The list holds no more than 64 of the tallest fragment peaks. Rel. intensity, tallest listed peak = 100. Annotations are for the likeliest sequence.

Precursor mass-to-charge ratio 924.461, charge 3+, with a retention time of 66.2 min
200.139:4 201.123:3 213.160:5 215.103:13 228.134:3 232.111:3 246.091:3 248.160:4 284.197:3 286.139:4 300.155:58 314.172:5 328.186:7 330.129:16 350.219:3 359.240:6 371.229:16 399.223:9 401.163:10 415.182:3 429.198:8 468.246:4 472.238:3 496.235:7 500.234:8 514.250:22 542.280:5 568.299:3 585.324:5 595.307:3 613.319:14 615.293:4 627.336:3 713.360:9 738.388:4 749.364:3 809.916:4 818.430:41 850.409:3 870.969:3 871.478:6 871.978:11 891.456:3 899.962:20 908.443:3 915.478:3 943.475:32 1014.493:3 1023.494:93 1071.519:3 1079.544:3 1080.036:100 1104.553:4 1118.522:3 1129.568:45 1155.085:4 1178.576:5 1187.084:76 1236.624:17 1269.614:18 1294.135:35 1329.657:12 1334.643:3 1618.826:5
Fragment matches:
359.240 → y3
908.443 → y8
1269.614 → y11
713.360 → y12^2+
818.430 → y14^2+
899.962 → y15^2+
943.475 → y16^2+
1023.494 → y17^2+
1080.036 → y18^2+
1129.568 → y19^2+
1187.084 → y20^2+
1236.624 → y21^2+
1294.135 → y22^2+
1329.657 → y23^2+
300.155 → b3
399.223 → b4
514.250 → b5
613.319 → b6
1618.826 → y14-NH3
809.916 → y14-NH3^2+
891.456 → y15-NH3^2+
1014.493 → y17-H2O^2+
1071.519 → y18-NH3^2+
1178.576 → y20-NH3^2+
496.235 → b5-H2O
595.307 → b6-H2O
1118.522 → b10-H2O
371.229 → a4
585.324 → a6
213.160 → internal-VI
215.103 → internal-DV
286.139 → internal-ADV
314.172 → internal-VDV
328.186 → internal-DVI
330.129 → internal-DVD
429.198 → internal-DVDV
Call: LADVDVIC[Carbamidomethyl]SYPIRPYTGIM[Dioxidation]SELAR [90%]
PTMs: carbamidomethylation on C8 and dioxidation on M19; Elemental formula: C121H195N31O39S2; Explained intensity: 86%; Precursor neutral mass: 2770.361 Da; Order not shown by the fragments: P11-I12, P14-T16, G17-E21, L22-R24

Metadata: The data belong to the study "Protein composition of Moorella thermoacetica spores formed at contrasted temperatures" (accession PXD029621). The sample was prepared from Moorella thermoacetica ATCC 39073. Sample details: strain: ATCC 39073; material: spores; treatment: sporulation at 55 °C; medium: meat liver agar; extract: total spore protein extract. The proteins were cleaved with trypsin. The measurements used Exactive Plus as the mass spectrometer and HCD for fragmentation.